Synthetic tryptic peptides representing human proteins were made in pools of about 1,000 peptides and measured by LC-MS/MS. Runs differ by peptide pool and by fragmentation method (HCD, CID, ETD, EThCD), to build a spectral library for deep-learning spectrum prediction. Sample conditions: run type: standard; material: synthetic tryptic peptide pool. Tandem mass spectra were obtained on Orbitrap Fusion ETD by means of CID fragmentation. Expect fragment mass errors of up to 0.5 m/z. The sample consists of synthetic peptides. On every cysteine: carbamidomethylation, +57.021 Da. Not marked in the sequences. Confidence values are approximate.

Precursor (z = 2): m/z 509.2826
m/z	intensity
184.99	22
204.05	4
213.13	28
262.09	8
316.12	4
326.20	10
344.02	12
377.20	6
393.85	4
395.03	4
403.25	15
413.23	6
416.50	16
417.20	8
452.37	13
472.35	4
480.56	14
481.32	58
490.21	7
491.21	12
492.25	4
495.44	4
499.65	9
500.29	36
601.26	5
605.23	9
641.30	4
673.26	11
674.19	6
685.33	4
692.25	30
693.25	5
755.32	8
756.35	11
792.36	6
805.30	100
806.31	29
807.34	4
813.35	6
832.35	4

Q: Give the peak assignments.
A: 805.30 y7, 500.29 parent-H2O++, 692.25 y6, 806.31 y7 iso1, 213.13 b2, 184.99 a2, 403.25 y7++, 756.35 b7, 326.20 b3, 605.23 y5, 262.09 y2, 490.21 y4, 413.23 b4, 377.20 y3, 693.25 y6 iso1, 641.30 b6

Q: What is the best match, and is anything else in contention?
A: LVLSDIDSR
Posterior probability: 99%
Other possibilities: -